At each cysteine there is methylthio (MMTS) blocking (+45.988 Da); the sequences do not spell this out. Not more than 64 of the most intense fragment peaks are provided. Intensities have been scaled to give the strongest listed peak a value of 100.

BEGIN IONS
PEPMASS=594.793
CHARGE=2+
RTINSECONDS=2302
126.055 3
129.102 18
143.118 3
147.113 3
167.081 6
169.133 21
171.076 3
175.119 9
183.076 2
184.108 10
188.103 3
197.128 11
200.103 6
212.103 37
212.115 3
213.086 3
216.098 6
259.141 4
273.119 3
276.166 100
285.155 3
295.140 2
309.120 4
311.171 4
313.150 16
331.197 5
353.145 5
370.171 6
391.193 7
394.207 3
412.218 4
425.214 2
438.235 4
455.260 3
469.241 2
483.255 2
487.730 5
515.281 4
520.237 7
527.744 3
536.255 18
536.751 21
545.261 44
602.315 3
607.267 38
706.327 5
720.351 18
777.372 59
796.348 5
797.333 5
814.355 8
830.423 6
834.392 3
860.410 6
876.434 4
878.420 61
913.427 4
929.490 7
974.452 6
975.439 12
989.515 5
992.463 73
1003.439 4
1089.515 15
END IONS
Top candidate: VPNTGLSEDTR
Estimated confidence: very high, 99%
Theoretical neutral mass: 1187.5782 Da
Peak assignments: 169.133 -> a2, 175.119 -> y1, 184.108 -> internal PN-CO, 188.103 -> internal NT-CO, 197.128 -> b2, 212.103 -> internal PN, 216.098 -> internal NT, 259.141 -> y2-NH3, 273.119 -> internal NTG, 276.166 -> y2, 295.140 -> internal PNT-H2O, 311.171 -> b3, 313.150 -> internal PNT, 370.171 -> internal PNTG, 391.193 -> y3, 394.207 -> b4-H2O, 412.218 -> b4, 469.241 -> b5, 483.255 -> internal PNTGL, 487.730 -> y9-H2O²⁺, 520.237 -> y4, 536.255 -> y10-H2O²⁺, 536.751 -> y10-NH3²⁺, 545.261 -> y10²⁺, 607.267 -> y5, 720.351 -> y6, 777.372 -> y7, 860.410 -> y8-H2O, 878.420 -> y8, 913.427 -> b9, 974.452 -> y9-H2O, 975.439 -> y9-NH3, 992.463 -> y9, 1089.515 -> y10

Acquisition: The origin of the sample is Marchantia polymorpha. Protease for the digest: trypsin. Instrument: Orbitrap Exploris 480; fragmentation: HCD.